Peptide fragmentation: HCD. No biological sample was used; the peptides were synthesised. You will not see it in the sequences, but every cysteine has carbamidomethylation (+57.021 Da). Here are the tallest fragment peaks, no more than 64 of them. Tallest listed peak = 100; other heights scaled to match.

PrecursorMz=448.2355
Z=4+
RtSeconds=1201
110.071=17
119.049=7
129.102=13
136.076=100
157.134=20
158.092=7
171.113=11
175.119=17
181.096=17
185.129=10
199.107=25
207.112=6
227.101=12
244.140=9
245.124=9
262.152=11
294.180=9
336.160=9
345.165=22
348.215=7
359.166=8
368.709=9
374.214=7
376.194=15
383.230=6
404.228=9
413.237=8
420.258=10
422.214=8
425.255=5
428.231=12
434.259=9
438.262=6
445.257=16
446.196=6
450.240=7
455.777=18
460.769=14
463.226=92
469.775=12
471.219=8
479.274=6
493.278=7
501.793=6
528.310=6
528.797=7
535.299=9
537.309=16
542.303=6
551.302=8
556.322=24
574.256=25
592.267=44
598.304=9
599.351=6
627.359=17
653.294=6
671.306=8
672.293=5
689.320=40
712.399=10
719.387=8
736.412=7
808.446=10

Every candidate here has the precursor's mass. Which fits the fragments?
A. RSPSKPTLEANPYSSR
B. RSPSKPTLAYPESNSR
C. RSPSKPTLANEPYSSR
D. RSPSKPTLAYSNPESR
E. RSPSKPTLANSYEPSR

Option B.

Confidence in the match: 99%
Ion assignments: y1 (175.119) | y2 (262.152) | y3 (376.194) | y4 (463.226) | y5 (592.267) | y6 (689.320) | y6++ (345.165) | b2 (244.140) | b4 (428.231) | b5 (556.322) | b8++ (434.259) | b9++ (469.775) | b10++ (551.302) | y1-NH3 (158.092) | y2-NH3 (245.124) | y3-NH3 (359.166) | y4-NH3 (446.196) | y5-H2O (574.256) | y6-H2O (671.306) | y6-NH3 (672.293) | y6-H2O++ (336.160) | b7-H2O (736.412) | b7-H2O++ (368.709) | b8-H2O++ (425.255) | b9-H2O++ (460.769) | b10-H2O++ (542.303) | internal-LA-CO (157.134) | internal-PT-CO (171.113) | internal-PT-H2O (181.096) | internal-LA (185.129) | internal-PT (199.107) | internal-PE (227.101) | internal-PTLA (383.230) | imm(Y) (136.076)